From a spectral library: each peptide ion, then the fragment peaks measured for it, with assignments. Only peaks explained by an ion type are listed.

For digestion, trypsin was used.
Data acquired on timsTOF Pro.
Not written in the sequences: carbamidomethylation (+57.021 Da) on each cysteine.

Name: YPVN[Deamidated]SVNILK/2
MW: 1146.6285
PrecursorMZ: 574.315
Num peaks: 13
260.194 9 y(2)
327.198 8 internal VNI
360.185 14 b(3)
414.227 14 internal SVNI
487.323 20 y(4)
492.782 65 y(9) 2+
498.244 9 internal PVN[Deamidated]SV
673.411 41 y(6)
771.398 10 y(7)-NH3
775.349 14 b(7)
788.442 100 y(7)
887.514 55 y(8)
984.554 15 y(9)
Match confidence: very high